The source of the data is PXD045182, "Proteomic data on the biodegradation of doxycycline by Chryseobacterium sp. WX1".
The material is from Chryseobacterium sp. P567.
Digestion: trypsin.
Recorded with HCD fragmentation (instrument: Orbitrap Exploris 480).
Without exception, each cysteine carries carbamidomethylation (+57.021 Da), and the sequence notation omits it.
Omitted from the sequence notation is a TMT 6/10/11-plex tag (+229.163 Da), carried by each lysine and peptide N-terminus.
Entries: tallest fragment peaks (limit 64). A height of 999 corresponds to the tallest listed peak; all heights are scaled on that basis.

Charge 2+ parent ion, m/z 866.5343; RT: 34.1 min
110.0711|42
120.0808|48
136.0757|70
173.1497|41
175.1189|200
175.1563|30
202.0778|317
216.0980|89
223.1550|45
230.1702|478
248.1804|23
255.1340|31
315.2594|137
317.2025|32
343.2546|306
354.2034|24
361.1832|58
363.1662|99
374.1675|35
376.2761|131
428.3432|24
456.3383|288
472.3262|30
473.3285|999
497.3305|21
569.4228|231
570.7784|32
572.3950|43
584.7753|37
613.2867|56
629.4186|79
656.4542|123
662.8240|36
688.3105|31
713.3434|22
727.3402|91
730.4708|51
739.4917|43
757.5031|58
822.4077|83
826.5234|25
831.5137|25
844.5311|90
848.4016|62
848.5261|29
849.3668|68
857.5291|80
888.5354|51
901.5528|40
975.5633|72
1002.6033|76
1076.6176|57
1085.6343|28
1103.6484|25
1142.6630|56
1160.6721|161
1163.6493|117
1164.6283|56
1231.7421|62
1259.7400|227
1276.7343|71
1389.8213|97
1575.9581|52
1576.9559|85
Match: ILLSTSGTTGVPK - 99%
Mods: only the fixed ones | Calculated monoisotopic mass: 1731.0548 Da | Intensity explained: 69% | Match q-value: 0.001 | From protein: Long-chain fatty acid--CoA ligase (EU348_10520, A0A411DMK1) | Location: 131-143
Interpreted peaks: 230.1702 is whole tag, 315.2594 is a1, 343.2546 is b1, 376.2761 is y1, 428.3432 is a2, 456.3383 is b2, 473.3285 is y2, 569.4228 is b3, 572.3950 is y3, 629.4186 is y4, 656.4542 is b4, 730.4708 is y5, 739.4917 is b5-H2O, 757.5031 is b5, 826.5234 is b6-H2O, 831.5137 is y6, 844.5311 is b6, 857.5291 is p-H2O 2+, 888.5354 is y7, 901.5528 is b7, 975.5633 is y8, 1002.6033 is b8, 1076.6176 is y9, 1085.6343 is b9-H2O, 1103.6484 is b9, 1142.6630 is b10-H2O, 1160.6721 is b10, 1163.6493 is y10, 1231.7421 is a11, 1259.7400 is b11, 1276.7343 is y11, 1389.8213 is y12